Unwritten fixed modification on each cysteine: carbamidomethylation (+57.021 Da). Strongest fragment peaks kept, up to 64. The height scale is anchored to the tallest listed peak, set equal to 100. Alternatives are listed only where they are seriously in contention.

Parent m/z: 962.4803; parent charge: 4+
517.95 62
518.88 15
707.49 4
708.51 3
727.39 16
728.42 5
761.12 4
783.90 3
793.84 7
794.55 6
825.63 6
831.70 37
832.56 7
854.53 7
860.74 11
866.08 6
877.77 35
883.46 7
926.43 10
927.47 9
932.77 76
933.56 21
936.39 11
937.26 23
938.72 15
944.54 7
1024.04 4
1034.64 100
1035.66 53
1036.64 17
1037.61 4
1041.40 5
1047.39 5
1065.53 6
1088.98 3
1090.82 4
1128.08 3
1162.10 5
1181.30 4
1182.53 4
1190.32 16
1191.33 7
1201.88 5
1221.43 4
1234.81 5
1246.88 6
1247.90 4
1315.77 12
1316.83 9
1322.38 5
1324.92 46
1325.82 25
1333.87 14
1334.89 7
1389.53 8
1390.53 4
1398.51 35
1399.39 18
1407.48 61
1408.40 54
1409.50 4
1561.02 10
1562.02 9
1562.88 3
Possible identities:
1) FTSSQTQSPTPPKPPS[+79.9663]PSFELGLSSFPPLPGAAGNLK, probability 25%
2) FTSSQTQSPTPPKPPSPS[+79.9663]FELGLSSFPPLPGAAGNLK, probability 20%
3) FTSSQTQS[+79.9663]PTPPKPPSPSFELGLSSFPPLPGAAGNLK, probability 10%
4) FTSSQTQSPTPPKPPSPSFELGLS[+79.9663]SFPPLPGAAGNLK, probability 10%
The fragments leave the site open.
Neutral mass: 3845.892 Da
Fragment annotation for the leading candidate:
727.39 → y8
1034.64 → y11
517.95 → y11++
1065.53 → b10
1190.32 → b22++
1333.87 → b25++
1407.48 → b26++
1561.02 → b29++
1047.39 → b10-H2O
936.39 → a9
728.42 → y8 13C
1035.66 → y11 13C

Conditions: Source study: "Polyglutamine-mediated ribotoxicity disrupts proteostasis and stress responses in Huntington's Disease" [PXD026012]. Species in the dataset: Homo sapiens and Mus musculus. The study asks how polyglutamine-expanded huntingtin disrupts translation, leading to ribosome pausing, collisions and eIF5A depletion in Huntington's disease models. Proteomics was done on isolated polysomes, including RNase-digested polysomes, and on detergent-resistant aggregate fractions from HD mouse brain and cultured cells. Polysome or detergent-resistant aggregate proteins precipitated with methanol-chloroform, reduced, alkylated and trypsin digested in urea. Peptides were separated by nanoLC on a C18 EASY-Spray column and analysed by data-dependent MS/MS on a Q Exactive Plus or Orbitrap Elite. Recorded for this sample: method: CID, ion trap MS/MS peak list (MaxQuant). Proteins were digested with trypsin. Fragment masses are of low resolution, good to about 0.5 m/z.